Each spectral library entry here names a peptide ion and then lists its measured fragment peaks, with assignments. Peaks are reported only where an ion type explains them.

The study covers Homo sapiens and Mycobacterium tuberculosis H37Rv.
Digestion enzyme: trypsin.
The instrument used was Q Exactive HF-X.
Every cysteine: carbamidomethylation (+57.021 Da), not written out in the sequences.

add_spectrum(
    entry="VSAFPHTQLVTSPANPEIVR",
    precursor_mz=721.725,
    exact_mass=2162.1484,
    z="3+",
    mz=np.array([895.497, 982.520, 1083.582, 613.366, 981.512, 175.119, 798.445, 120.081, 1080.583, 187.108, 448.253, 169.097, 258.144, 727.413, 110.072]),
    intensity=np.array([100.00, 55.45, 53.50, 52.54, 45.64, 35.86, 32.33, 29.17, 27.59, 24.65, 23.68, 22.89, 21.24, 21.06, 18.69]),
    ann=["y8", "y9", "y10", "y5", "b9", "y1", "y7", "imm F", "b10", "b2", "y8++", "b2-H2O", "b3", "y6", "imm H"]
)
Conf.: 99%